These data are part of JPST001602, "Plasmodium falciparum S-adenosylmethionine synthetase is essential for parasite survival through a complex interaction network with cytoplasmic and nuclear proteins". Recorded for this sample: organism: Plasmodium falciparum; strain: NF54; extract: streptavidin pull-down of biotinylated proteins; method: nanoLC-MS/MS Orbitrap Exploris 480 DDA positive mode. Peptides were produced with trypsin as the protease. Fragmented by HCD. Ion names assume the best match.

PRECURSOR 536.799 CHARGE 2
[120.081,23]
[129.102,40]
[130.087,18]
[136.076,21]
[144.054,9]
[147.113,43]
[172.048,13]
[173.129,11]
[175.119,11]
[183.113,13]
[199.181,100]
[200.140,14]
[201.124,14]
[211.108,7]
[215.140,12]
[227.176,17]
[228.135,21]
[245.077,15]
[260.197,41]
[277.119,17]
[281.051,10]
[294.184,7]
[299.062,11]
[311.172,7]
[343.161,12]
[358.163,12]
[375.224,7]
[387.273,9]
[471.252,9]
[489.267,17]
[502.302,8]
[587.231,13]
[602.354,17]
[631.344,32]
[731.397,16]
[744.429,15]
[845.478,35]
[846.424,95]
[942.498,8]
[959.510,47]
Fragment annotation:
| m/z | ion |
|---|---|
| 147.113 | y1 +K |
| 260.197 | y2 +L |
| 375.224 | y3 +D |
| 489.267 | y4 +N |
| 602.354 | y5 +I |
| 731.397 | y6 +E |
| 846.424 | y7 +D |
| 959.510 | y8 +L |
| 227.176 | b2 +LL |
| 471.252 | b4 +DE |
| 129.102 | y1-H2O |
| 130.087 | y1-NH3 |
| 199.181 | a2 |
| 200.140 | int(IN-CO) |
| 228.135 | int(IN) |
| 245.077 | int(DE) |
| 343.161 | int(IND) |
| 358.163 | int(LDE) |
Assignment: LLDEINDLK
ID confidence: 99%
PTMs: none
Share of listed intensity explained: 64%
Bonds covered: 8 of 8